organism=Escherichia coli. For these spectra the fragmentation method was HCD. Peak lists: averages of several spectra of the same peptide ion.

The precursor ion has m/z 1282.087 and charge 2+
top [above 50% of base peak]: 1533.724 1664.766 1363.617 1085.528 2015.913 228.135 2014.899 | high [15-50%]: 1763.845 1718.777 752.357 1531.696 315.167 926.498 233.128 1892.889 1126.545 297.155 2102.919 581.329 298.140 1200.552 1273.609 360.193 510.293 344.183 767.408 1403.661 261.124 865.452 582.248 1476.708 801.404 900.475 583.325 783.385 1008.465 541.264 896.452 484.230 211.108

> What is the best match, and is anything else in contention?
VQSFSPAEWEEFTEEWASYLK
Certainty: almost certain, 99%

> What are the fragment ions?
b2-NH3 211.11
b2 228.14
b3-H2O 297.16
b3-NH3 298.14
b3 315.17
y4 510.29
y5 581.33
y6 767.41
y7 896.45
y8-NH3 1008.47
y9 1126.55
y10 1273.61
y12 1531.70
y16 2014.90
y16 isotope 2015.91

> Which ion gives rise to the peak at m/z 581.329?
The ion observed at m/z 581.329 is y5. It represents the last 5 residues (ASYLK), charge 1+.

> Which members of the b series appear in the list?
b2 and b3.